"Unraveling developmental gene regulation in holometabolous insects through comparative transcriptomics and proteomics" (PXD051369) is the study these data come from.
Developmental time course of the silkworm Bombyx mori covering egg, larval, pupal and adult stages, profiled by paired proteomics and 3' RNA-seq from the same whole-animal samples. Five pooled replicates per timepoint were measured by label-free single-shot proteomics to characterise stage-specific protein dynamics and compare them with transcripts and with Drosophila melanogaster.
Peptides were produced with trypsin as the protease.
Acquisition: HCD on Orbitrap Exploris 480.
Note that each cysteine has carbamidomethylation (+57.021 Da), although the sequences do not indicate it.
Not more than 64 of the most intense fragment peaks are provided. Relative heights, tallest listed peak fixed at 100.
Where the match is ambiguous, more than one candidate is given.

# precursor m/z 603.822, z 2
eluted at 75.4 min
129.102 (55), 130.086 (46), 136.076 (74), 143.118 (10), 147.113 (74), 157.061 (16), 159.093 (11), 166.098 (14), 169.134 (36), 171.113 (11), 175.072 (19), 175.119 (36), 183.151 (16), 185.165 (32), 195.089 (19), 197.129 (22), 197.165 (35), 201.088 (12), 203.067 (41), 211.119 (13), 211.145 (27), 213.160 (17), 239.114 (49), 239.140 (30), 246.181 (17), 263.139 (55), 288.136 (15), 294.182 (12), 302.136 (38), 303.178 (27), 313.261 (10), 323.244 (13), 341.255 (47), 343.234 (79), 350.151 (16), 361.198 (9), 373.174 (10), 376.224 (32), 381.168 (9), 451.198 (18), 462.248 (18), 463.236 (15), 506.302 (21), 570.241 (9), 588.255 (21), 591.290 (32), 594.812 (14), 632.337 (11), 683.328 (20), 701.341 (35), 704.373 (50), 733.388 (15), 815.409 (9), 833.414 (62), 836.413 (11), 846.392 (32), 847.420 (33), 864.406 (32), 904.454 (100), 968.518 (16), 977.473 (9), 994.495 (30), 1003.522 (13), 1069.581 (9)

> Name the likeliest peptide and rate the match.
HTWYLYPVK, probability 0.99

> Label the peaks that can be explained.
[(343.234, "y3"), (147.113, "y1"), (136.076, "immonium Y"), (129.102, "y1-H2O"), (239.114, "b2"), (130.086, "y1-NH3"), (701.341, "b5"), (846.392, "b6-H2O"), (864.406, "b6"), (506.302, "y4"), (588.255, "b4"), (683.328, "b5-H2O"), (451.198, "int. TWY"), (246.181, "y2"), (968.518, "y7"), (463.236, "int. WYL"), (594.812, "p-H2O^2"), (211.119, "a2"), (159.093, "immonium W"), (836.413, "a6"), (1069.581, "y8")]

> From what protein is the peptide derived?
30K protein 13 (692790, Q2PQU4), residues 374 to 382 (other genes whose proteins hold it: 3).

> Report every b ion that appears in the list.
b2, b4, b5 and b6.